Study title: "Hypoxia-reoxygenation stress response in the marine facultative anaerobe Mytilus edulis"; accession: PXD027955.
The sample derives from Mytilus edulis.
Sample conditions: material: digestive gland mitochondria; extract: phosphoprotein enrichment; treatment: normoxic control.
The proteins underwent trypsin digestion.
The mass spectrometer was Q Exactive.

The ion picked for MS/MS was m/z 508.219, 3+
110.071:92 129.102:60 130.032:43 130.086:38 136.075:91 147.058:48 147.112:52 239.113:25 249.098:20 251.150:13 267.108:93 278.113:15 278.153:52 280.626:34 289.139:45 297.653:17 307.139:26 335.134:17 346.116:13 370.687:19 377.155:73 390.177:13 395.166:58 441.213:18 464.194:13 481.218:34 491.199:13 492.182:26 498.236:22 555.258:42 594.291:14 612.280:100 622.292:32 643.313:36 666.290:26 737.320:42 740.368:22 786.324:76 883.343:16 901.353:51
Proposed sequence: HEQNIDC(pam)GGGYMK
Assignment confidence: very likely, 90%
Competing matches: none
Molecular formula: C62H95N19O22S2; Intensity explained: 74%; Backbone bonds with an ion: 10 of 12
Fragment annotation: 110.071 = imm H | 129.102 = y1-H2O | 130.086 = y1-NH3 | 136.075 = imm Y | 147.112 = y1 | 239.113 = a2 | 249.098 = b2-H2O | 267.108 = b2 | 278.113 = GGY internal | 278.153 = y2 | 335.134 = GGGY internal | 346.116 = C(pam)GGG internal | 377.155 = b3-H2O | 395.166 = b3 | 441.213 = y3 | 491.199 = b4-H2O | 492.182 = b4-NH3 | 498.236 = y4 | 555.258 = y5 | 612.280 = y6 | 622.292 = b5 | 737.320 = b6 | 786.324 = y7 | 883.343 = y8-H2O | 901.353 = y8